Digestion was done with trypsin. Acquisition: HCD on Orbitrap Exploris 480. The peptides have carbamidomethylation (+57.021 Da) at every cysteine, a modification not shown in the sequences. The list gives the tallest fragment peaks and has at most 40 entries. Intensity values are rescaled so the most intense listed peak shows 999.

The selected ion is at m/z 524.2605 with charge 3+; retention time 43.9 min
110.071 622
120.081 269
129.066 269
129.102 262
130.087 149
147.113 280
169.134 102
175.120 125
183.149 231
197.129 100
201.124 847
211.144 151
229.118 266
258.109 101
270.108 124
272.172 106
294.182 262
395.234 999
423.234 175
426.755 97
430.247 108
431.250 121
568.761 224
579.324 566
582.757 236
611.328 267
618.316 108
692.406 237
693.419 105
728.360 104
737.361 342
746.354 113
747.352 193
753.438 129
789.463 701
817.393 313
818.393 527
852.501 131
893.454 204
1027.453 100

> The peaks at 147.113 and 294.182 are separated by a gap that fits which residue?
The interval measures 147.069 and matches phenylalanine (F), residue mass 147.068.

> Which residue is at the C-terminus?
K, that is, lysine.

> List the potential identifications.
PGDLTGHSDFHLFK
Confidence: 99%

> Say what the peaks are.
imm(H): 110.071
imm(F): 120.081
y1-18: 129.102
y1-17: 130.087
y1: 147.113
b3: 270.108
y2: 294.182
b11^2: 582.757
y13-18^2: 728.360
y13^2: 737.361
y7: 893.454
b10: 1027.453

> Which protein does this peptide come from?
Eukaryotic translation initiation factor 4E type 2 (Eif4e2, Q8BMB3), residues 104 to 117.

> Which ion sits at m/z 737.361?
Assignment for m/z 737.361: y13^2, i.e. the last 13 residues (GDLTGHSDFHLFK), charge 2+.

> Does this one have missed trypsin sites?
No missed sites.

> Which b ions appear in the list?
b3, b10 and b11.